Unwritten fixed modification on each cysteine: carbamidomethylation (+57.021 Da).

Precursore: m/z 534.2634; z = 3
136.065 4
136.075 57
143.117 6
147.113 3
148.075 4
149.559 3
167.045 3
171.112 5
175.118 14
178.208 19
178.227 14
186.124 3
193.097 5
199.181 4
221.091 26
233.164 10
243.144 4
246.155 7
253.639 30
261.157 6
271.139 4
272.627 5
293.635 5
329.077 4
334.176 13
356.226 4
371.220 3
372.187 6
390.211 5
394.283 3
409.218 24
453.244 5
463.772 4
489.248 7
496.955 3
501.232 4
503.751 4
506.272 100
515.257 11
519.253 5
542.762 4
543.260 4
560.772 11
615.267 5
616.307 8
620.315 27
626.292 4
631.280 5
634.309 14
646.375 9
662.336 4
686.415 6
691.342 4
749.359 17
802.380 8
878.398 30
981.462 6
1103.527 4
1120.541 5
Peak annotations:
* 506.272 = y4+
* 136.075 = imm. Y
* 878.398 = y7+
* 253.639 = y4++
* 620.315 = y5+
* 221.091 = b2+
* 409.218 = y3+
* 749.359 = y6+
* 634.309 = y9++
* 175.118 = y1+
* 334.176 = b3+
* 560.772 = y8++
* 233.164 = LF-CO internal
* 489.248 = y4-NH3+
* 246.155 = y2+
* 981.462 = b7+
* 143.117 = GL-CO internal
* 261.157 = LF internal
* 372.187 = K(gg)E internal
* 390.211 = FK(gg) internal
* 171.112 = GL internal
* 1120.541 = y8+
* 193.097 = a2+
* 519.253 = FK(gg)E internal
* 501.232 = K(gg)EE internal
Top candidate: YGLFK(gg)EENPYAR
Match confidence: very high
Competing matches: none close
Calculated monoisotopic mass: 1599.7682 Da; Mass error: +0.1 ppm; Bond coverage: 10 of 11; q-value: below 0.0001; Species: Homo sapiens; Observed mass: 1599.768 Da; Residues whose order the peaks leave open: Y1-G2

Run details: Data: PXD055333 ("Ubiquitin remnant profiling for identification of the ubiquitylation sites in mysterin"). Source species: Homo sapiens. Experimental condition: strain: HEK293T; material: cells; extract: K-ε-GG ubiquitin remnant peptide enrichment. For digestion, trypsin was used. Acquired on Orbitrap Fusion Lumos with HCD.